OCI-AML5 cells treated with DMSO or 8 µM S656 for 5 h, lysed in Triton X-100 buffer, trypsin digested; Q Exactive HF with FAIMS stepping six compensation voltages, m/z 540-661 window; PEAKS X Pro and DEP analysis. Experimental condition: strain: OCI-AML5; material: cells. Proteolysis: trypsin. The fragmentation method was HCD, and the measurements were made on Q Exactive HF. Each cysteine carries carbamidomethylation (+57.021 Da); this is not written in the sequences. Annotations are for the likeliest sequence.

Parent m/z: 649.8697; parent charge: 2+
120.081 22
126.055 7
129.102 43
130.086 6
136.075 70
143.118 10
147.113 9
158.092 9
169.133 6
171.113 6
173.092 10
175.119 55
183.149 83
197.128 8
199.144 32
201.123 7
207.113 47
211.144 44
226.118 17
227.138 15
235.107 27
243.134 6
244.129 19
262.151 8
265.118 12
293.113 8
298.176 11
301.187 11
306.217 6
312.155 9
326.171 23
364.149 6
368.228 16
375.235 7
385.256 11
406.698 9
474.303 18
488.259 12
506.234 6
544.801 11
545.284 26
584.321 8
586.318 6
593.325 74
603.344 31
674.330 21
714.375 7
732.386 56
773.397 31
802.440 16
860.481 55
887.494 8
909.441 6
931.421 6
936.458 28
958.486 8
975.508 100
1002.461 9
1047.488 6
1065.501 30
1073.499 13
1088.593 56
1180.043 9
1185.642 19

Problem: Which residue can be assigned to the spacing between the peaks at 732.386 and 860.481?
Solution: Peak-to-peak difference 128.095; matches lysine (K), residue mass 128.095.

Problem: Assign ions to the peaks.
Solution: 175.119 y1; 375.235 y3; 474.303 y4; 603.344 y5; 732.386 y6; 860.481 y7; 975.508 y8; 488.259 y8++; 1088.593 y9; 544.801 y9++; 1185.642 y10; 593.325 y10++; 211.144 b2; 158.092 y1-NH3; 586.318 y5-NH3; 714.375 y6-H2O; 958.486 y8-NH3; 584.321 y10-H2O++; 306.217 b3-H2O; 183.149 a2; 201.123 SL internal; 244.129 DK internal; 326.171 PID internal

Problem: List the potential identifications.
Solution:
1. LPIDKEEVSLR: 99%
Probable second peptide in the scan: AYEYVECPIR (2+), giving 235.107 b2; 364.149 b3; 385.256 y3; 545.284 y4; 674.330 y5; 773.397 y6; 936.458 y7; 1065.501 y8